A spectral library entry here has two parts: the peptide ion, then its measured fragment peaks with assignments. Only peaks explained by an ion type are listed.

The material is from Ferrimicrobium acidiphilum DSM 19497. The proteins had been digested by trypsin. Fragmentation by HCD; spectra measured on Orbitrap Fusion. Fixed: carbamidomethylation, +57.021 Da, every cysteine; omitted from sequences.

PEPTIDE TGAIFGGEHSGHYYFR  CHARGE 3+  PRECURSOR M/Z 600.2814
mass = 1309.569; RelativeIntensity = 2; assignment = y11 / mass = 1066.483; RelativeIntensity = 3; assignment = y8 / mass = 929.425; RelativeIntensity = 10; assignment = y7 / mass = 849.396; RelativeIntensity = 9; assignment = y15++ / mass = 842.394; RelativeIntensity = 6; assignment = y6
mass = 820.884; RelativeIntensity = 13; assignment = y14++ / mass = 811.879; RelativeIntensity = 1; assignment = y14-H2O++ / mass = 785.366; RelativeIntensity = 26; assignment = y5 / mass = 776.865; RelativeIntensity = 2; assignment = y13-H2O++ 13C / mass = 776.360; RelativeIntensity = 1; assignment = y13-H2O++
mass = 728.824; RelativeIntensity = 100; assignment = y12++ / mass = 719.818; RelativeIntensity = 7; assignment = y12-H2O++ / mass = 655.290; RelativeIntensity = 41; assignment = y11++ / mass = 648.315; RelativeIntensity = 4; assignment = y4 / mass = 646.282; RelativeIntensity = 2; assignment = y11-H2O++
mass = 626.779; RelativeIntensity = 6; assignment = y10++ / mass = 598.268; RelativeIntensity = 1; assignment = y9++ / mass = 594.275; RelativeIntensity = 2; assignment = precursor-H2O+++ / mass = 533.746; RelativeIntensity = 8; assignment = y8++ / mass = 524.736; RelativeIntensity = 1; assignment = y8-H2O++
mass = 523.911; RelativeIntensity = 2; assignment = y13+++ / mass = 490.267; RelativeIntensity = 1; assignment = b5 / mass = 485.251; RelativeIntensity = 2; assignment = y3 / mass = 472.256; RelativeIntensity = 1; assignment = b5-H2O / mass = 381.153; RelativeIntensity = 1; assignment = internal GGEH
mass = 343.197; RelativeIntensity = 5; assignment = b4 / mass = 315.203; RelativeIntensity = 6; assignment = a4 / mass = 230.113; RelativeIntensity = 26; assignment = b3 / mass = 185.128; RelativeIntensity = 1; assignment = internal AI / mass = 175.118; RelativeIntensity = 1; assignment = y1
mass = 159.076; RelativeIntensity = 13; assignment = b2 / mass = 157.133; RelativeIntensity = 3; assignment = internal AI-CO
Confidence: firm, 99%